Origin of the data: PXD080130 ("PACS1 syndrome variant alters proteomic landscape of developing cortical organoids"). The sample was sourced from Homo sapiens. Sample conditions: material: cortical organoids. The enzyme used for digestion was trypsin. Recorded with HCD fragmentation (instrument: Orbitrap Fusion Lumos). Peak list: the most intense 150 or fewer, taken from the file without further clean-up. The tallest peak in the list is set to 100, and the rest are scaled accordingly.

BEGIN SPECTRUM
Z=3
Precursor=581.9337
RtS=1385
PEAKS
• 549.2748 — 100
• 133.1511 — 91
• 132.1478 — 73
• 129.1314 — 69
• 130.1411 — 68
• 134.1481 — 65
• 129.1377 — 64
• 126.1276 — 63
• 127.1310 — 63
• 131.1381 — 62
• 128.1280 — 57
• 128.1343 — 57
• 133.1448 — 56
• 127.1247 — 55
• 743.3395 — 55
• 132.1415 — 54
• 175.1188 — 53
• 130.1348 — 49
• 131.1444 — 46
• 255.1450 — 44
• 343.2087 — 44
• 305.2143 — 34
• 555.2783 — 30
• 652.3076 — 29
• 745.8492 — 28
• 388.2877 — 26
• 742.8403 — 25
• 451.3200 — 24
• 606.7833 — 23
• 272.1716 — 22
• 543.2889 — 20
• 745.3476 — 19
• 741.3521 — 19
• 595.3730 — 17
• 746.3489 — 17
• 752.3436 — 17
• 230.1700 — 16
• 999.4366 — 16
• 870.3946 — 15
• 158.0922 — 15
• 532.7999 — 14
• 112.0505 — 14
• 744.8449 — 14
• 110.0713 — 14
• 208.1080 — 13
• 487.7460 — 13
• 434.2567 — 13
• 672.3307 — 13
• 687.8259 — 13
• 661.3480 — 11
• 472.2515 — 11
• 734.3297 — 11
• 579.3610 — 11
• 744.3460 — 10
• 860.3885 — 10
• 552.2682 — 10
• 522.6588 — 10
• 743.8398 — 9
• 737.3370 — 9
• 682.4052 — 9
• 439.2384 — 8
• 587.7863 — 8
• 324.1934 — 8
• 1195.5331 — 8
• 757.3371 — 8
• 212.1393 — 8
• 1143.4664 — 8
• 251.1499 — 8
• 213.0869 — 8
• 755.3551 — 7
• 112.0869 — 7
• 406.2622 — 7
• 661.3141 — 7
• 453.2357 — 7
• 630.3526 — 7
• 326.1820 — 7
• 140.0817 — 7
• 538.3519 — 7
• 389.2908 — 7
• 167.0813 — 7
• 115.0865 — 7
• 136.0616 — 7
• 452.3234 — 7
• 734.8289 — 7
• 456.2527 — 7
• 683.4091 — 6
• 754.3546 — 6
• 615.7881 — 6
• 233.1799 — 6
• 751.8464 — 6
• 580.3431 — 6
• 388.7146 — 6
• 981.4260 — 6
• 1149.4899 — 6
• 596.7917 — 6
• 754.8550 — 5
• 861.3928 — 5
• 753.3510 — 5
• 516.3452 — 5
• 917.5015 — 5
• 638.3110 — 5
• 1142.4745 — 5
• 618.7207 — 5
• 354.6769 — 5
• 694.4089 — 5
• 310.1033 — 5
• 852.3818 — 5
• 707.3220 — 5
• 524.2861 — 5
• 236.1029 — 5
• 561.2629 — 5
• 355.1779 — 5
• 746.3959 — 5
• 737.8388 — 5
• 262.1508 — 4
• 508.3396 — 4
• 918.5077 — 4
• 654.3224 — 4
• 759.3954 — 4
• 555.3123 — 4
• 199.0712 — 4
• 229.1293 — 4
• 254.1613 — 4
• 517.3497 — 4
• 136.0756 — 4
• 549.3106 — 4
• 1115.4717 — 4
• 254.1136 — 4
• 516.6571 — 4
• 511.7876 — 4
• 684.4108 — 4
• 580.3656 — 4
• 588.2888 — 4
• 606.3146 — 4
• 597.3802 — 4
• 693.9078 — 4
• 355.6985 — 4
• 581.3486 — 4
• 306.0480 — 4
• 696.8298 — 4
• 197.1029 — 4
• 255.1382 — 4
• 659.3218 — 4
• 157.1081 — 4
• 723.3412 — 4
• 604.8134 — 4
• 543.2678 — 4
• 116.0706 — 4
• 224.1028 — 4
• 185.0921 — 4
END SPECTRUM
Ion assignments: 175.1188 = y(1), 272.1716 = y(2), 343.2087 = y(3), 472.2515 = y(4), 543.2889 = y(5), 672.3307 = y(6), 434.2567 = b(1), 324.1934 = b(3)++, 388.7146 = b(4)++, 453.2357 = b(5)++, 157.1081 = y(1)-H2O, 158.0922 = y(1)-NH3, 254.1613 = y(2)-H2O, 255.1450 = y(2)-NH3, 326.1820 = y(3)-NH3, 654.3224 = y(6)-H2O, 741.3521 = y(7)-H3PO4, 870.3946 = y(8)-H3PO4, 999.4366 = y(9)-H3PO4, 606.7833 = y(11)-H3PO4++, 630.3526 = b(3)-NH3, 759.3954 = b(4)-NH3, 487.7460 = b(6)-H3PO4++, 552.2682 = b(7)-H3PO4++, 587.7863 = b(8)-H3PO4++, 652.3076 = b(9)-H3PO4++, 687.8259 = b(10)-H3PO4++, 406.2622 = a(1), 549.2748 = parent-H3PO4+++, 112.0869 = imm R-NH3, 305.2143 = tag ion, 126.1276 = reporter, 127.1247 = reporter, 127.1310 = reporter, 128.1280 = reporter, 128.1343 = reporter, 129.1314 = reporter, 129.1377 = reporter, 130.1348 = reporter, 130.1411 = reporter, 131.1381 = reporter, 131.1444 = reporter, 132.1415 = reporter, 132.1478 = reporter, 133.1448 = reporter, 133.1511 = reporter, 134.1481 = reporter, 588.2888 = b(8)-H3PO4++ M+1
Assignment: [TMTpro]-EGREES[Phospho]EAEAPR
ID confidence: 0.99
Competing matches: nothing close
Modifications: a TMTpro tag on the N-terminus and phosphorylation on S6 | Elemental formula: C61[13C]7H112N19[15N]2O30P | Precursor error: -0.3 ppm | Explained intensity: 65% | Backbone bonds with an ion: 10 of 11 | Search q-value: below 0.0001 | Protein: Nestin (NES, P48681) | Protein's organism: Homo sapiens | Neutral mass: 1742.779 Da | Stretches of unproven order: G2-R3